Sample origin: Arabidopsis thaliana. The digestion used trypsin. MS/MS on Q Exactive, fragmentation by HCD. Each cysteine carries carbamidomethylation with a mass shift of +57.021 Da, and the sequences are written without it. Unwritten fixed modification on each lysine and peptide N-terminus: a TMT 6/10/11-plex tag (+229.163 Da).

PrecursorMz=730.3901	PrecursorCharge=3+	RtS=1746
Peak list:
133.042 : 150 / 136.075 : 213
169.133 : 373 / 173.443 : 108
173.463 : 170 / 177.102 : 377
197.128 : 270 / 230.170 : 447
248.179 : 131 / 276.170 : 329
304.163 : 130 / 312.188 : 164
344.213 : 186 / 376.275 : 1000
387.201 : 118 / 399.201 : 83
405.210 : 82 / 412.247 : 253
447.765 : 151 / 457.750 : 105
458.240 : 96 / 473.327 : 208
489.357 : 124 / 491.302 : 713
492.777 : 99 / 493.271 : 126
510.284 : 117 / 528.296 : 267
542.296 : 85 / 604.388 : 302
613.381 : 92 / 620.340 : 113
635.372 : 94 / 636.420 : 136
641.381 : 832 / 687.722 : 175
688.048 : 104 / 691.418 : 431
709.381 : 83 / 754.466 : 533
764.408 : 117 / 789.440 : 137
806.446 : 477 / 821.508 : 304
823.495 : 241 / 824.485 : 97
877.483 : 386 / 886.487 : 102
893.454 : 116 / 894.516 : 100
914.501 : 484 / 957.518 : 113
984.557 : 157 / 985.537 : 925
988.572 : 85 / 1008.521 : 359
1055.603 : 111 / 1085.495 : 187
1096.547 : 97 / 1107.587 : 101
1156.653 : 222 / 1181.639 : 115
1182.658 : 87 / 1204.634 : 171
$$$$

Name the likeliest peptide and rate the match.
NPSLICAPVMADSIDK - 90%

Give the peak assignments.
| m/z | ion |
|---|---|
| 133.04 | imm(C(cam)) |
| 169.13 | internal PV-CO |
| 197.13 | internal PV |
| 230.17 | tag ion |
| 344.21 | b1 |
| 376.28 | y1 |
| 458.24 | internal LICA |
| 491.30 | y2 |
| 510.28 | b3-H2O |
| 528.30 | b3 |
| 604.39 | y3 |
| 641.38 | b4 |
| 691.42 | y4 |
| 754.47 | b5 |
| 806.45 | y5 |
| 877.48 | y6 |
| 914.50 | b6 |
| 985.54 | b7 |
| 1008.52 | y7 |
| 1107.59 | y8 |
| 1204.63 | y9 |